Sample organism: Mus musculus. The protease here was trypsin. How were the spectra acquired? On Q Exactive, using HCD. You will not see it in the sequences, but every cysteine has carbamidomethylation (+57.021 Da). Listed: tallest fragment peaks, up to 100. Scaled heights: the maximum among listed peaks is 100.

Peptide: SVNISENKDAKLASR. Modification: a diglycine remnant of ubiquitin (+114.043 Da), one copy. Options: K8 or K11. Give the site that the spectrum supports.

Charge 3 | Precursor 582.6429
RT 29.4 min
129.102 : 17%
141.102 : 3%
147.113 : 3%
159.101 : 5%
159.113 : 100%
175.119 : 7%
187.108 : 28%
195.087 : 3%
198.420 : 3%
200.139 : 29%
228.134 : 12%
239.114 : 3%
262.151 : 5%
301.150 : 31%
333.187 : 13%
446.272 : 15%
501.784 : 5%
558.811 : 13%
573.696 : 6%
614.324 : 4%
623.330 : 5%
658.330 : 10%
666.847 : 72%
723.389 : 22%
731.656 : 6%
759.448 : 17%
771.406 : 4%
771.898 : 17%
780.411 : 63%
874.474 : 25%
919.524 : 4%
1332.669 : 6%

Modified at K11: SVNISENKDAK(gg)LASR. y6 at 759.448 and y7 at 874.474: consistent with K11, not with K8.

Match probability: 99%
Peak identities: 159.113 [a2], 175.119 [y1], 187.108 [b2], 200.139 [int NI-28], 228.134 [int NI], 262.151 [y2], 301.150 [b3], 333.187 [y3], 446.272 [y4], 501.784 [y8(2+)], 558.811 [y9(2+)], 614.324 [y10-18(2+)], 623.330 [y10(2+)], 658.330 [y11-17(2+)], 666.847 [y11(2+)], 723.389 [y12(2+)], 759.448 [y6], 771.406 [y13-18(2+)], 771.898 [y13-17(2+)], 780.411 [y13(2+)], 874.474 [y7]